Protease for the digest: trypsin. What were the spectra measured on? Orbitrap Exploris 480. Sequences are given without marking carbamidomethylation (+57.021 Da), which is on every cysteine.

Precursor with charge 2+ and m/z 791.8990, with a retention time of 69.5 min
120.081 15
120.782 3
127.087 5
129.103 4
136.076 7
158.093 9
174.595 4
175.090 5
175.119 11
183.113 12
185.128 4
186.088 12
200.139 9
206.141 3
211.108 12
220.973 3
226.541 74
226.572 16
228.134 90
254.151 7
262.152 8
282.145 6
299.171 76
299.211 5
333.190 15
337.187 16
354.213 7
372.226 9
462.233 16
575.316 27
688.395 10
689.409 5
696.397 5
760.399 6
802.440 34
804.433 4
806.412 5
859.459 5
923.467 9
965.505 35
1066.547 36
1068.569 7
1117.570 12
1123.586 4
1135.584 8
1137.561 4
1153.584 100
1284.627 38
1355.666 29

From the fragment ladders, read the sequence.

For precursor m/z 791.8990 and charge 2+: neutral mass 1581.783 Da.

Start at 19.018 (water plus a proton) and follow the y series from the C-terminus:
y1 175.119: +156.101 = R
y2 262.152: +87.033 = S
y3 333.190: +71.038 = A
y4 462.233: +129.043 = E
y5 575.316: +113.083 = L/I
y6 688.395: +113.079 = L/I
y7 802.440: +114.045 = N
y8 965.505: +163.065 = Y
y9 1066.547: +101.042 = T
y10 1153.584: +87.037 = S
y11 1284.627: +131.043 = M
y12 1355.666: +71.039 = A
How far from the last y ion to MH+? 227.12 = a gap, perhaps A + R, or L/I + N, or Q + V

b ladder, read from the N-terminal end, beginning with a proton (1.007):
b2 228.134: +227.127 = a gap, perhaps A + R, or L/I + N, or Q + V
b3 299.171: +71.037 = A

What the steps support is [gap 227.127]AMSTYNLLEASR; they leave the rest open. L = Leu or Ile.

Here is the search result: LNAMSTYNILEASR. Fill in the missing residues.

227.127: LN, 227.127 by calculation
Total: 1581.782 Da calculated, 1581.783 Da from the precursor.

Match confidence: near certain
Peak identities: 136.076 = imm. Y, 158.093 = y1-17, 175.119 = y1, 186.088 = internal-NA, 200.139 = a2, 211.108 = b2-17, 228.134 = b2, 262.152 = y2, 282.145 = b3-17, 299.171 = b3, 333.190 = y3, 462.233 = y4, 575.316 = y5, 688.395 = y6, 802.440 = y7, 965.505 = y8, 1066.547 = y9, 1135.584 = y10-18, 1153.584 = y10, 1284.627 = y11, 1355.666 = y12